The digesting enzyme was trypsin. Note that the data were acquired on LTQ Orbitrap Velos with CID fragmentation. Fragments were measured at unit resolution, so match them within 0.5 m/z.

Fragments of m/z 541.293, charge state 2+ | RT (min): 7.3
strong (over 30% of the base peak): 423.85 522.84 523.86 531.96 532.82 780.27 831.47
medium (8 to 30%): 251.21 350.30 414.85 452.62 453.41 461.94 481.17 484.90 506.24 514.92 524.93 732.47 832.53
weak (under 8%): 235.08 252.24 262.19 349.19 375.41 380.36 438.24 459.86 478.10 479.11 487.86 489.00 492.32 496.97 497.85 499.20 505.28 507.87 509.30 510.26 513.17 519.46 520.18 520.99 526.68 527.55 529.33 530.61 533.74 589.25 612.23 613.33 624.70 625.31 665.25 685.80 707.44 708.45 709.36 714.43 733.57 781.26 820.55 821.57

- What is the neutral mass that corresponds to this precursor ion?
  Applying (m/z − 1.00728) × 2 yields 1080.571 Da.

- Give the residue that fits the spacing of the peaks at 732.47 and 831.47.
  Gap: 99.00 | Match: valine (V) | Residue mass: 99.07

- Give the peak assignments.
  * 262.19 = y_2+
* 732.47 = y_6+
* 831.47 = y_7+
* 484.90 = y_8++
* 251.21 = b_2+
* 350.30 = b_3+
* 820.55 = b_7+
* 714.43 = y_6-H2O+
* 531.96 = prec-H2O++
* 733.57 = y_6+ 13C
* 832.53 = y_7+ 13C

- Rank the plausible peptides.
  1) LHVQENVSR, 95%

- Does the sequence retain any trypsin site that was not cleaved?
  Zero missed sites.

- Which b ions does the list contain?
  b2, b3 and b7.

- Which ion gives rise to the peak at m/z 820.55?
  The peak at m/z 820.55 belongs to b_7+, i.e. the first 7 residues (LHVQENV), charge 1+.

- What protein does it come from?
  Sodium stibogluconate resistance protein, putative (LinJ_31_3400, A4I6I2), residues 446 to 454; number of other genes with the same peptide: 6.